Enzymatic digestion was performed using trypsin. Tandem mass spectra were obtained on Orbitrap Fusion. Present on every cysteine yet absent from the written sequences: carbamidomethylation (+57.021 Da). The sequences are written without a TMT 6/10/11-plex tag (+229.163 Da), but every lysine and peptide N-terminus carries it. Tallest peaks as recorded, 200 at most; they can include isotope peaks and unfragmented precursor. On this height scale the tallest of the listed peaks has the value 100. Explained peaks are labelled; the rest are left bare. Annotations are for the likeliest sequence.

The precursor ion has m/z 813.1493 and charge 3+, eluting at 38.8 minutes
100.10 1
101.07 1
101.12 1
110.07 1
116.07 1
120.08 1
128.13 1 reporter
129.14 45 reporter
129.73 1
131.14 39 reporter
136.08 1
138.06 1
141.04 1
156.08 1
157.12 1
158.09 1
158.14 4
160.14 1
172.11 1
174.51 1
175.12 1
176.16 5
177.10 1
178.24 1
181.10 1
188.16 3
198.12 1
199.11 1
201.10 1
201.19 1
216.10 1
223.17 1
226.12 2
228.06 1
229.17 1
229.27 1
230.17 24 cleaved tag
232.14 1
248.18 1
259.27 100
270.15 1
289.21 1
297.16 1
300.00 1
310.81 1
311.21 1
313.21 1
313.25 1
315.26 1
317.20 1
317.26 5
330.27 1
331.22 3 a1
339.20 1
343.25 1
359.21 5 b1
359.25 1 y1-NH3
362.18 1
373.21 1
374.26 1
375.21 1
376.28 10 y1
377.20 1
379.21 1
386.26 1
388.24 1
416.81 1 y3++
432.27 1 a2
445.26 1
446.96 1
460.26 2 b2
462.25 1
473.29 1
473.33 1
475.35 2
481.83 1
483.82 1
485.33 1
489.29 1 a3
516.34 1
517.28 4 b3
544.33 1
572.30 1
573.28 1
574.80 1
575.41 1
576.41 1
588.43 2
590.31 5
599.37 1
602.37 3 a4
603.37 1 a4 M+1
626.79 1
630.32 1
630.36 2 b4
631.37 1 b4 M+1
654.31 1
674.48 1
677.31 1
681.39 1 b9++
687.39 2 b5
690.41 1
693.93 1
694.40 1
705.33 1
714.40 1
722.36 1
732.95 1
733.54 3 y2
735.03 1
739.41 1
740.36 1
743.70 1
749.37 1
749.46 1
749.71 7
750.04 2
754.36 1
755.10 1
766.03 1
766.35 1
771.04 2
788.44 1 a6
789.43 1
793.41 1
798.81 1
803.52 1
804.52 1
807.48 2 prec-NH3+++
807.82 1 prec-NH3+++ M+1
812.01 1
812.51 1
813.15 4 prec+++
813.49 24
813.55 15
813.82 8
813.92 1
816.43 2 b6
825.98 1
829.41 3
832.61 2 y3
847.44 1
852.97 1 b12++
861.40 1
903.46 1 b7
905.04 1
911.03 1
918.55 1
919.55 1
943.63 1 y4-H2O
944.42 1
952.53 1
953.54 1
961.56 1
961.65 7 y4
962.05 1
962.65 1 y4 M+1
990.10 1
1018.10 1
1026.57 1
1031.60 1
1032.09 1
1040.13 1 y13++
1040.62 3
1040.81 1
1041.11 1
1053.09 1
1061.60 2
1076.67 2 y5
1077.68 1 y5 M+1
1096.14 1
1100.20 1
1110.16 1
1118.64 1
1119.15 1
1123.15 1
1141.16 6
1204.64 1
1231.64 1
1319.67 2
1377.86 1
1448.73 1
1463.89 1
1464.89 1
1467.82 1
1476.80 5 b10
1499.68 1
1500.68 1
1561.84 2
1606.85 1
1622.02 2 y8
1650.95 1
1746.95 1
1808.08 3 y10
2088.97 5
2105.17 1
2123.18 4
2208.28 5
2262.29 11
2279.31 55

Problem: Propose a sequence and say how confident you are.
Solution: ETGIGESTKDEVKK [high, 99%]